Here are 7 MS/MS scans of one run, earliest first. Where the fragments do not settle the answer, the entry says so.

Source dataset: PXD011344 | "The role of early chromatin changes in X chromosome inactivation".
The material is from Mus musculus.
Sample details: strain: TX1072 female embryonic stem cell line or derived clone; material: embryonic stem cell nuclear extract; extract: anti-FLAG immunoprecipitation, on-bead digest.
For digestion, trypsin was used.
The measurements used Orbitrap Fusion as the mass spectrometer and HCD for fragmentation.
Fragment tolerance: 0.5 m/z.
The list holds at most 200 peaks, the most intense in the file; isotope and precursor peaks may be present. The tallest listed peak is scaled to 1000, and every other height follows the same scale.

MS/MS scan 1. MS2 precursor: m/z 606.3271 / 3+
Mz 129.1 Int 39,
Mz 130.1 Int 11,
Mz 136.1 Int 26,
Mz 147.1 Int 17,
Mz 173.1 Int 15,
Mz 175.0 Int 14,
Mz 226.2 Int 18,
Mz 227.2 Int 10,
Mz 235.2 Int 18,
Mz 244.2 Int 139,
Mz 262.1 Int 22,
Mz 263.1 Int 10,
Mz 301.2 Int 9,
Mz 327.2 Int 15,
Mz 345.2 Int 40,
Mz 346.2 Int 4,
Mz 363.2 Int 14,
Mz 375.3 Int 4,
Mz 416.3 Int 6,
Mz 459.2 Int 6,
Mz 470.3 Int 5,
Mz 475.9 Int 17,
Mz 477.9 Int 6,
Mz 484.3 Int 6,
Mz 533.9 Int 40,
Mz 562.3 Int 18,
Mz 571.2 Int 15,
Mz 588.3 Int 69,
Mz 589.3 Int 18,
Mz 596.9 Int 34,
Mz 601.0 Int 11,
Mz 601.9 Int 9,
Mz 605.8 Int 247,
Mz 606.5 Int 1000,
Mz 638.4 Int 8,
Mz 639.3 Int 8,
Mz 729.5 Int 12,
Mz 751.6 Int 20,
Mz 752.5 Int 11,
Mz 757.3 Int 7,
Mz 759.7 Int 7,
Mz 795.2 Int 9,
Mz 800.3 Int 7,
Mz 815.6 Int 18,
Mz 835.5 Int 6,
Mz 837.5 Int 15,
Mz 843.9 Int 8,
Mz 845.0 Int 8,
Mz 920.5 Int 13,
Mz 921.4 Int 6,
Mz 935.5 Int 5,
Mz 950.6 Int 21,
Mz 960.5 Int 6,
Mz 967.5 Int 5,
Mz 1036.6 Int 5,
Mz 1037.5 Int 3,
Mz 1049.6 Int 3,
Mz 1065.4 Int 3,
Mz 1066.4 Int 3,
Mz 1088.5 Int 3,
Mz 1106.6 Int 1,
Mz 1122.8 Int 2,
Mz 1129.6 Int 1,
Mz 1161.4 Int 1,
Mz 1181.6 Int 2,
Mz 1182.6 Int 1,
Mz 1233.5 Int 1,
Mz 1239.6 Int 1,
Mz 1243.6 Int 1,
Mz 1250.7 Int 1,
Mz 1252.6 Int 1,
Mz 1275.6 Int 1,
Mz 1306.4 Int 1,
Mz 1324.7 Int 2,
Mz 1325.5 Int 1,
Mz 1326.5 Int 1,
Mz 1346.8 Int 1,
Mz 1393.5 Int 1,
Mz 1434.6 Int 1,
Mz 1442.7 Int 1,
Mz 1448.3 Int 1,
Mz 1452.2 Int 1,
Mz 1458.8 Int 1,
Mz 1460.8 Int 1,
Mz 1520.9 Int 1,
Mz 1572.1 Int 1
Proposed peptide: QGNIGPQGKPGPKGEAGPK
Certainty: 90%
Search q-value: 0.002
Protein match: Pulmonary surfactant-associated protein D (Sftpd, P50404)
Protein's organism: Mus musculus
Peak annotations: 129.1 = y1-H2O | 147.1 = y1 | 226.2 = y2-H2O | 244.2 = y2 | 301.2 = y3 | 470.3 = b5 | 484.3 = y5-NH3 | 562.3 = y12++ | 759.7 = y16++ | 920.5 = y10-NH3 | 921.4 = y10-NH3 13C | 960.5 = b10-NH3 | 1065.4 = y11 | 1250.7 = y13

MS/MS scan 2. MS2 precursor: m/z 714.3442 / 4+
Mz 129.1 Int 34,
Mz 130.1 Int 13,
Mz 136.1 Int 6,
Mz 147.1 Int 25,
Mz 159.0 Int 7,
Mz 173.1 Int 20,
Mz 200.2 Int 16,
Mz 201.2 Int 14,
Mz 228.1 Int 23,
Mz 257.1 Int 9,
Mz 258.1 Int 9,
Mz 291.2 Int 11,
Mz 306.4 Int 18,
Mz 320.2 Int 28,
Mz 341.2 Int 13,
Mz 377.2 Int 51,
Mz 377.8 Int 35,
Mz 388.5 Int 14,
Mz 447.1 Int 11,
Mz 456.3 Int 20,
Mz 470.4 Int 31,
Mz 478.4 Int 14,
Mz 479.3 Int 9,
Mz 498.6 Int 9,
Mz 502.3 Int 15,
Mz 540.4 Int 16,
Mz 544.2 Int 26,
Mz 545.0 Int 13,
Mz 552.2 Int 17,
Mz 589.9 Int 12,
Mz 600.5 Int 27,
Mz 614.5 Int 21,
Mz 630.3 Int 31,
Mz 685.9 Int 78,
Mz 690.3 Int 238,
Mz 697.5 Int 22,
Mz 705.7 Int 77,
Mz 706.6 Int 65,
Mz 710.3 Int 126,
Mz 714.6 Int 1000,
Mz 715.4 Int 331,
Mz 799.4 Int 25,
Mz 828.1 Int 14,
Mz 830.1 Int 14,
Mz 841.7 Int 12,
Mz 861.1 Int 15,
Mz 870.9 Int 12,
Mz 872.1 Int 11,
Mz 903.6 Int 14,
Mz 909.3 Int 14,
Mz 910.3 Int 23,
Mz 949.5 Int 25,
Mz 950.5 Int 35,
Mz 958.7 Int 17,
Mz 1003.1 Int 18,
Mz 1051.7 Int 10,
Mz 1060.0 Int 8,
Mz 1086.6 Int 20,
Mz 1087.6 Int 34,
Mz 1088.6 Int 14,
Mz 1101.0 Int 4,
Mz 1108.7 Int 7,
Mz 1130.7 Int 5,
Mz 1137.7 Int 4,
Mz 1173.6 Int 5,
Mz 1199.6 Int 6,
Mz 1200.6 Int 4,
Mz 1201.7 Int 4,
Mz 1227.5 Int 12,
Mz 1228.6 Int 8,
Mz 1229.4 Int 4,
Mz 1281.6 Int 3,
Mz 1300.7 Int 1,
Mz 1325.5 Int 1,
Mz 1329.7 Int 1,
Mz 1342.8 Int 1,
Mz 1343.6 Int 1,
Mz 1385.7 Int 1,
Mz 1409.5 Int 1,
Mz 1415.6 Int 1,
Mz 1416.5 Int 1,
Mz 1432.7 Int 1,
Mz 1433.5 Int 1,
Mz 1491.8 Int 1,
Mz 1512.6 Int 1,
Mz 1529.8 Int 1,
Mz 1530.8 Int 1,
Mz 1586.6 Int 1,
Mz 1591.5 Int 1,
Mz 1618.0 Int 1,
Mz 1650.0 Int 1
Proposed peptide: [Gln->pyro-Glu]-QM[Oxidation]YSIMKSLQDDSKNENLLDLNQK
Certainty: 30%
Competing matches: [Gln->pyro-Glu]-QMYSIM[Oxidation]KSLQDDSKNENLLDLNQK - 20%
Peak annotations, assuming the first: 129.1 = y1-H2O | 136.1 = Y immonium | 147.1 = y1 | 257.1 = y2-H2O | 377.2 = b6++ | 502.3 = y4 | 544.2 = y9++ | 710.3 = precursor-H2O++++ | 828.1 = b14++ | 949.5 = b16++ | 950.5 = b8-H2O | 1051.7 = y18++ | 1086.6 = y9 | 1530.8 = y13

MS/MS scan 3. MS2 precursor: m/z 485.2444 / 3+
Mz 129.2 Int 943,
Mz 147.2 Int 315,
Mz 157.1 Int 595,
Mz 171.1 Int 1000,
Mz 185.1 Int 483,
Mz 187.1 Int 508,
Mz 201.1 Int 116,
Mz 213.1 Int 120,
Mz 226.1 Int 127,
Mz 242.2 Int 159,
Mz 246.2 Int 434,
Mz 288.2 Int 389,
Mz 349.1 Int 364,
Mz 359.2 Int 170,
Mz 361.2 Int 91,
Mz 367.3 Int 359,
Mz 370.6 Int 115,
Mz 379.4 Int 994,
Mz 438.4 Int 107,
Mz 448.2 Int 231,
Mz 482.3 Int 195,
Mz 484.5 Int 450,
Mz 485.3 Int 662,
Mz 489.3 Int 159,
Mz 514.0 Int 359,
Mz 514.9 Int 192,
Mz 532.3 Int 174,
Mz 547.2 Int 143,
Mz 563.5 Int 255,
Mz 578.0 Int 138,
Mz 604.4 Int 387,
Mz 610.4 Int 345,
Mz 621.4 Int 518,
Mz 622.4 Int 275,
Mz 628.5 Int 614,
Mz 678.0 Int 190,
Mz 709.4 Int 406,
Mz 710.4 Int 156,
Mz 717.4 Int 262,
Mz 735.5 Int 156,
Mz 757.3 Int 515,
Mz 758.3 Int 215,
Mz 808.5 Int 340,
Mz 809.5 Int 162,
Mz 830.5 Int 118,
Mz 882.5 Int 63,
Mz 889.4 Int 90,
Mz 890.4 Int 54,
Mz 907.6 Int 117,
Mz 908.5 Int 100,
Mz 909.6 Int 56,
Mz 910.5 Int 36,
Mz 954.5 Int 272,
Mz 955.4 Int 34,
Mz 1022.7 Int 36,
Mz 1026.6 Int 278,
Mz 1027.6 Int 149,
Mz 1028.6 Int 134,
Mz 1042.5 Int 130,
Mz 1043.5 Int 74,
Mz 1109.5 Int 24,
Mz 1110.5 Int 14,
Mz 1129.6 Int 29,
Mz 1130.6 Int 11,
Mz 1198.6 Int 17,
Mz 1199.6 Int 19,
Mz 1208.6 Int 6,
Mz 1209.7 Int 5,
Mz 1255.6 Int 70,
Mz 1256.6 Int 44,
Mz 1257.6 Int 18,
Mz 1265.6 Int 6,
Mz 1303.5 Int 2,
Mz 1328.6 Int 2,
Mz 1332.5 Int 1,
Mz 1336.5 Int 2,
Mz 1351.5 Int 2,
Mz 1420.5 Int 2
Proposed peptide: not identified

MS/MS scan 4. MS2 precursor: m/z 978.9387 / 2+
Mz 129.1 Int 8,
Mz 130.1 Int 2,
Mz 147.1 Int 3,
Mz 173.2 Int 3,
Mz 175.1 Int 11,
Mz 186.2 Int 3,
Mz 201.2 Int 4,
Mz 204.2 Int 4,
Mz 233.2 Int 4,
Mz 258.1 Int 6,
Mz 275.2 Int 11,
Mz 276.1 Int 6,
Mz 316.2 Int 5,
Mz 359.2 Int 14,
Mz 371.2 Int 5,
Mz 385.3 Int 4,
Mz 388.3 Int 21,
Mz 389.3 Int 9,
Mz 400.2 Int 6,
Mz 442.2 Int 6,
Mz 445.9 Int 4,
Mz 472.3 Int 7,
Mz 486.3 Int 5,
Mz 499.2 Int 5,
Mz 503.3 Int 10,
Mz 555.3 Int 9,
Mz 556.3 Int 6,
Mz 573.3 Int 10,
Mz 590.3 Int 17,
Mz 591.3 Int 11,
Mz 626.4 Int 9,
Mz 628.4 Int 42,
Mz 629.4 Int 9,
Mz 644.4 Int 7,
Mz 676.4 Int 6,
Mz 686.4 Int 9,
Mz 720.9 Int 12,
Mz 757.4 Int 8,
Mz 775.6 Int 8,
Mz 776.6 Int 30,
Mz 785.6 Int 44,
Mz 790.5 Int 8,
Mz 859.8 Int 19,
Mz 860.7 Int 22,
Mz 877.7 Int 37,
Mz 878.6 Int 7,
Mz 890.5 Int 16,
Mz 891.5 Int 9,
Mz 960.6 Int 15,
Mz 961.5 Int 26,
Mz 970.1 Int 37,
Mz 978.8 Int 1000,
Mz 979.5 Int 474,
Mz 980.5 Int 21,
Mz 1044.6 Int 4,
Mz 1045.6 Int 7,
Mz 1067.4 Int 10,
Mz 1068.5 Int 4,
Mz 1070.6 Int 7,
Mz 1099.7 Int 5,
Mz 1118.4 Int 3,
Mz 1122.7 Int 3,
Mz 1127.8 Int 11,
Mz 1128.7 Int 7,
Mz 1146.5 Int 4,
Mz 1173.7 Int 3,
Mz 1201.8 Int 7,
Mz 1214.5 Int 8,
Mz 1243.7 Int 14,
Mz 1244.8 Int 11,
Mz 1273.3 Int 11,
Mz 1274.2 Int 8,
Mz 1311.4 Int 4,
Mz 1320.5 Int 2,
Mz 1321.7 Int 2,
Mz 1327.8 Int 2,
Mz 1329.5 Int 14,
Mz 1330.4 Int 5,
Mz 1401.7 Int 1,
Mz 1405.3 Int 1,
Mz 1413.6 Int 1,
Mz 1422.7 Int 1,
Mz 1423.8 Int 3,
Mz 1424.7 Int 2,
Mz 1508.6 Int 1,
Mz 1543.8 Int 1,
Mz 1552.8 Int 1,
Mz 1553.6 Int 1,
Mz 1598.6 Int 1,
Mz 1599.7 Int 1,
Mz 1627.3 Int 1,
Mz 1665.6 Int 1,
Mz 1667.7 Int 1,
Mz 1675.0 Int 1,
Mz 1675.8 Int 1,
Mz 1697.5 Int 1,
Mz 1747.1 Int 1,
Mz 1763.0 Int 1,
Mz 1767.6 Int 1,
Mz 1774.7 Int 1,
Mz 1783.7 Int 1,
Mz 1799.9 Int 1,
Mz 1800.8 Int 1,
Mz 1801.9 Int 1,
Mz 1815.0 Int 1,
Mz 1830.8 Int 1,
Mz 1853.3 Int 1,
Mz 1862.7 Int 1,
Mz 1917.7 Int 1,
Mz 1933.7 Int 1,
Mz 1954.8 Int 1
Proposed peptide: no reliable match

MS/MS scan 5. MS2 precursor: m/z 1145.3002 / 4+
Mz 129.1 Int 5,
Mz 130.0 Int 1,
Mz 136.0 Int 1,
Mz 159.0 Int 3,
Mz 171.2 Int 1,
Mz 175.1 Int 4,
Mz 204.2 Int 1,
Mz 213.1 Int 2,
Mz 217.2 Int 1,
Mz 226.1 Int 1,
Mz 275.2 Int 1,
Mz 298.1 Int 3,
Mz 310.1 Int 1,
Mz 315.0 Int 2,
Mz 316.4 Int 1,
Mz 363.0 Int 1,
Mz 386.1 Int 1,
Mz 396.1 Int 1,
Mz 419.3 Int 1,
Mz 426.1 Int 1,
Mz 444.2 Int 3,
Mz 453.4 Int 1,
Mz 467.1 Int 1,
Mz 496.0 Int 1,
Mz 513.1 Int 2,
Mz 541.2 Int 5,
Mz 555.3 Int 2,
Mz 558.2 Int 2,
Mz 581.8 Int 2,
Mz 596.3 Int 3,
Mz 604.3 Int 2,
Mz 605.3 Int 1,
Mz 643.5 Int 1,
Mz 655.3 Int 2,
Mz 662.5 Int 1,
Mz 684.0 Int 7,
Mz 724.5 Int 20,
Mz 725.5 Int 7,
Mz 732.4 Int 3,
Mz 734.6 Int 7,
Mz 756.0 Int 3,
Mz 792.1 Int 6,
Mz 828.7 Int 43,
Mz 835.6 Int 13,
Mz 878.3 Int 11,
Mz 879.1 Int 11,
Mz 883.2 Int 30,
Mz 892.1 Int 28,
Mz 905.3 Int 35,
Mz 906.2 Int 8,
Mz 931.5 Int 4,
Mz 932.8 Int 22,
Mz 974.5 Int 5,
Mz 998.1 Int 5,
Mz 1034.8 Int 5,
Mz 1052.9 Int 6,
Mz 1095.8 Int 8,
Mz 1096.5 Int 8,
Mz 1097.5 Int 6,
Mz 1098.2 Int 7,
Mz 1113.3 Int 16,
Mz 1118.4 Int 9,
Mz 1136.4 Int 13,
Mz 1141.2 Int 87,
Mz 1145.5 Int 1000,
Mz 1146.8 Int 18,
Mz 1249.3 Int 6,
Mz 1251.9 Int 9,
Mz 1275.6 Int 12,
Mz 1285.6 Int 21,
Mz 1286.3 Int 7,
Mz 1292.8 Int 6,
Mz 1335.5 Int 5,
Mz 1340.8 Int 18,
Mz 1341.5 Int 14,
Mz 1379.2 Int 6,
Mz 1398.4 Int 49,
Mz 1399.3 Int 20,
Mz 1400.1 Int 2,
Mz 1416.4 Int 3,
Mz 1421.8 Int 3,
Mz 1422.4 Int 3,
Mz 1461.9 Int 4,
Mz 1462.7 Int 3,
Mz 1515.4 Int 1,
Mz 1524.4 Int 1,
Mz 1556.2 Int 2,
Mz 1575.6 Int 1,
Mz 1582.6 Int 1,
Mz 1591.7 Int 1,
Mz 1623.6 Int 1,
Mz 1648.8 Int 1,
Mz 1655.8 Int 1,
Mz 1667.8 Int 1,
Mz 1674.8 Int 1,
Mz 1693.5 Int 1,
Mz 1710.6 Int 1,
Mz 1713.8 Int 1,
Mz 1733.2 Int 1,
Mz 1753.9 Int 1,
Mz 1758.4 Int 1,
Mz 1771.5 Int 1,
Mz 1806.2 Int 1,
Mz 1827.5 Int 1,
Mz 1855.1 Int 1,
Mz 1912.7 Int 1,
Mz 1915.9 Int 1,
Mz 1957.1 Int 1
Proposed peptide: EEGKENAFSLGATLWINSEEFEDLDEIVARYVQPM[Oxidation]ASFAR
Certainty: 75%
Peak annotations: 159.0 = W immonium | 175.1 = y1 | 298.1 = b3-H2O | 444.2 = b4 | 555.3 = b5-H2O | 581.8 = b11++ | 724.5 = b14++ | 905.3 = b8 | 906.2 = b8 13C | 1141.2 = precursor-H2O++++ | 1251.9 = y21++ | 1341.5 = y11 | 1379.2 = y36+++ | 1421.8 = y37+++

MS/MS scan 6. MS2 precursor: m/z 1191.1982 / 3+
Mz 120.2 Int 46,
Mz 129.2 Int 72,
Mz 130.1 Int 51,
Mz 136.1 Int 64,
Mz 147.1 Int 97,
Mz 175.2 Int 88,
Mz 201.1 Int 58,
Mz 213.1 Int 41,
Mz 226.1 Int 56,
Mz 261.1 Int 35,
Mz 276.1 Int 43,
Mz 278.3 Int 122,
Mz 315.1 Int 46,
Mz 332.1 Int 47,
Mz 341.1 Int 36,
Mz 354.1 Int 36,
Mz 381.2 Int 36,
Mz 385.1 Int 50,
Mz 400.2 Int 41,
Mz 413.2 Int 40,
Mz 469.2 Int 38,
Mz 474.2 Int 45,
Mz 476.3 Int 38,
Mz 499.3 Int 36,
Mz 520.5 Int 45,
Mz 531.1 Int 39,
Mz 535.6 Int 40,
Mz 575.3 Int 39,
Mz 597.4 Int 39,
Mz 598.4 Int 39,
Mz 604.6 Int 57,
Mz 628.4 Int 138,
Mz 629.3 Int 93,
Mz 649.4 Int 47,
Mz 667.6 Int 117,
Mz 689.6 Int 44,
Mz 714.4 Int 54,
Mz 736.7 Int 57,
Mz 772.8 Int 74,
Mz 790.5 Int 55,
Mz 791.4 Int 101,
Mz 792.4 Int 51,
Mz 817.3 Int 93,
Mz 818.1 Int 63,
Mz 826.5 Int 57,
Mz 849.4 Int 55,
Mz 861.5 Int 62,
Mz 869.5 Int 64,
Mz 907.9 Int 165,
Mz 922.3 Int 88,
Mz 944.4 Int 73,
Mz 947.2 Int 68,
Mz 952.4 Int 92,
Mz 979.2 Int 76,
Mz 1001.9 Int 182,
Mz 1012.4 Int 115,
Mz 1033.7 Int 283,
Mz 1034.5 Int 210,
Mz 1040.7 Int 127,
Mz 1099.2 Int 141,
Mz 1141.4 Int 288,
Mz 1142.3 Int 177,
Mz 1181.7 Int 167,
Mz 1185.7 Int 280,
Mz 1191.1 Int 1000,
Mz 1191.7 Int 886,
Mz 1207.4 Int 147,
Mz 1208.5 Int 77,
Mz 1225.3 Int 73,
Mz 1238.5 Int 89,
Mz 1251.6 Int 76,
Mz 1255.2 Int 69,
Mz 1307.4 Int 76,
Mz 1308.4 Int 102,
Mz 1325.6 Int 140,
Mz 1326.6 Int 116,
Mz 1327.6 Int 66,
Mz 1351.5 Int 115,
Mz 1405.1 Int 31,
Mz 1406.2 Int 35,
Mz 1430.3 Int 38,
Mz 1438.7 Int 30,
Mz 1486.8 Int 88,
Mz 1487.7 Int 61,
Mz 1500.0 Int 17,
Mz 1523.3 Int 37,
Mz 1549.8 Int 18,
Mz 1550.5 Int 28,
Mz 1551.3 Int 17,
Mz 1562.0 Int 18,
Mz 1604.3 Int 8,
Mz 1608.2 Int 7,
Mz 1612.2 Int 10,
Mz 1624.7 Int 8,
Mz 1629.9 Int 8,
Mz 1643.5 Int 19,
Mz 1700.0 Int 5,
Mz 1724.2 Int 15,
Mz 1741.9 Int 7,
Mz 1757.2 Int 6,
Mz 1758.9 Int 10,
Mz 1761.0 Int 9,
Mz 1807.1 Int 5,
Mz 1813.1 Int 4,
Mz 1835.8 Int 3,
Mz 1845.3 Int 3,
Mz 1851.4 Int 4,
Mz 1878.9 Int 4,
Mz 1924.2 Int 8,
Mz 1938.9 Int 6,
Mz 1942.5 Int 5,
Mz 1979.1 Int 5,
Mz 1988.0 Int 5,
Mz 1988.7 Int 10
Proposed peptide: not identified

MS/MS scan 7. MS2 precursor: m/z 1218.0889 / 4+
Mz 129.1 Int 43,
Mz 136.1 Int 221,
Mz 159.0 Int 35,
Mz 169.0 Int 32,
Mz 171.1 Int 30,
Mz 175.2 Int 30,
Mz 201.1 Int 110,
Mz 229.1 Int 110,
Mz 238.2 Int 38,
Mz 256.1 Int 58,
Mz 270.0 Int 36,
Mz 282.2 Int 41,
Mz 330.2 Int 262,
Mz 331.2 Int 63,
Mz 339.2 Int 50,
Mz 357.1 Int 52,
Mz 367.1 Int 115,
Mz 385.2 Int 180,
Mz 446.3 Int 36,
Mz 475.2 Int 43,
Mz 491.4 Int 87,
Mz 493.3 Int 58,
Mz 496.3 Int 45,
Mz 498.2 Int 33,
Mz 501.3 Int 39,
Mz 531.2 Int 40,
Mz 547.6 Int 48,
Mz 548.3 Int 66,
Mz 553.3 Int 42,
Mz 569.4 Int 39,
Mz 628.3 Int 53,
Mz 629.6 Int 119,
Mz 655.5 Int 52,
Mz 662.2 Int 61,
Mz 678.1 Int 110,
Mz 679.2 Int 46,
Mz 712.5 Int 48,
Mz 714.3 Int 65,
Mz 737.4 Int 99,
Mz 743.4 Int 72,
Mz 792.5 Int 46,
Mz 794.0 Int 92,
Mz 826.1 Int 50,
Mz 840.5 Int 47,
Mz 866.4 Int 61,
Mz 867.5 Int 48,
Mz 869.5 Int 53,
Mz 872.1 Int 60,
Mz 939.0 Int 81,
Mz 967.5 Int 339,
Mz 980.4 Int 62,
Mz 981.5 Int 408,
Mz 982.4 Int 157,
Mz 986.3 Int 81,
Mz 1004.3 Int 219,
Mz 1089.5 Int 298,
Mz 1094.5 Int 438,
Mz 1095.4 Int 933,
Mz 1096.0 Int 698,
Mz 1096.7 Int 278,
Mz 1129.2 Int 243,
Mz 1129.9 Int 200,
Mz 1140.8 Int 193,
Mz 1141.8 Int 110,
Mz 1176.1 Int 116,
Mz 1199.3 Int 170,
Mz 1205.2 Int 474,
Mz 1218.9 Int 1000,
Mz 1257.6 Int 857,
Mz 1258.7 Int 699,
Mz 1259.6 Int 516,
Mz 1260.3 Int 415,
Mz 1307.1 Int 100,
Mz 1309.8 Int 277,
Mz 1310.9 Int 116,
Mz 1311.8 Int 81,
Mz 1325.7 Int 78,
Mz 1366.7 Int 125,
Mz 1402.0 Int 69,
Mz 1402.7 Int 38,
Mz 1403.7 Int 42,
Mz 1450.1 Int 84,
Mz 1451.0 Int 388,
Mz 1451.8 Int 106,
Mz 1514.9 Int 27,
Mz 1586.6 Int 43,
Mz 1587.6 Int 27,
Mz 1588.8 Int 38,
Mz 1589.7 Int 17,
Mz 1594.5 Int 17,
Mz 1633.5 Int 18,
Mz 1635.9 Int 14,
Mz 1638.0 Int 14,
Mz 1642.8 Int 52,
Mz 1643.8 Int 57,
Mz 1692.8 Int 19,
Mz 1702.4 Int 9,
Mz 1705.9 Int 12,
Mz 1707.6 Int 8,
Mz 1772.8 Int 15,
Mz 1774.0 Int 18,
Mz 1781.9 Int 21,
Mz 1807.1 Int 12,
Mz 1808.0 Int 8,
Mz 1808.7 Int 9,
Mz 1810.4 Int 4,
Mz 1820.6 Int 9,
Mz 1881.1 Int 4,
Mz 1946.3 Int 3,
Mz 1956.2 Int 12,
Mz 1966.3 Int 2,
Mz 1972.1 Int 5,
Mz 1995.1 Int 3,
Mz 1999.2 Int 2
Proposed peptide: no confident match